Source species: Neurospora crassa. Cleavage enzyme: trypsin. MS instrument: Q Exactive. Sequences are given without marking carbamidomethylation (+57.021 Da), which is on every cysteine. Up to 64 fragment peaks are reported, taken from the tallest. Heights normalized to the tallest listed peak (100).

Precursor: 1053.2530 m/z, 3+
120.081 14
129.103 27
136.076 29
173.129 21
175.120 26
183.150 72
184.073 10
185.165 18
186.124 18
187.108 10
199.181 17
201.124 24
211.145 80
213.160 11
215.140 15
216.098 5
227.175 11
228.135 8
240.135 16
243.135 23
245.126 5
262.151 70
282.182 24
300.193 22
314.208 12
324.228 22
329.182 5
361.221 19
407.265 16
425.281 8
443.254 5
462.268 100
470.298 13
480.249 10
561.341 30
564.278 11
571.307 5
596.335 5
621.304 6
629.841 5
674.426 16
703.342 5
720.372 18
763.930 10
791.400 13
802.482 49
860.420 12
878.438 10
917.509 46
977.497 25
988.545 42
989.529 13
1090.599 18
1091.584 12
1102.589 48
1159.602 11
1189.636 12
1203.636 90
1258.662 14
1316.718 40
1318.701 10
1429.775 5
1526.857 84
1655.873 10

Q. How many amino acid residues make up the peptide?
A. The peptide has 30 residues.

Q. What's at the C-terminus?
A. R, arginine.

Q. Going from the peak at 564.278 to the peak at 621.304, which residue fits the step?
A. Measured gap 57.026 versus residue mass 57.021: a match to glycine (G).

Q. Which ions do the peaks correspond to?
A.
  136.076 imm(Y)
  173.129 internal-SI-CO
  175.120 y1
  183.150 internal-PI-CO
  185.165 internal-VL-CO
  186.124 b2
  187.108 internal-SV
  199.181 internal-IL-CO
  201.124 internal-SI
  211.145 internal-PI
  213.160 internal-VL
  215.140 internal-IT
  216.098 internal-TN
  227.175 internal-IL
  228.135 internal-GVA
  243.135 internal-LE
  245.126 y2-NH3
  262.151 y2
  282.182 internal-SVL-H2O
  300.193 internal-SVL
  314.208 internal-SIL
  324.228 internal-PII
  329.182 internal-ITN
  361.221 y3
  443.254 internal-SILE
  462.268 y4
  480.249 b10-H2O++
  561.341 y5
  564.278 b5
  621.304 b6
  629.841 b13-H2O++
  674.426 y6
  703.342 b7-NH3
  720.372 b7
  763.930 y14++
  791.400 b8
  802.482 y7
  860.420 b9-H2O
  878.438 b9
  917.509 y8
  977.497 b10
  988.545 y9
  1090.599 b11
  1102.589 y10
  1203.636 y11
  1258.662 b13-H2O
  1316.718 y12
  1526.857 y14
  1655.873 y15

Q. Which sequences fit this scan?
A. GKTNYGVASVLVSILEPIITNADQLVTVSR 99%

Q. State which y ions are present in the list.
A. y1, y2, y3, y4, y5, y6, y7, y8, y9, y10, y11, y12, y14 and y15.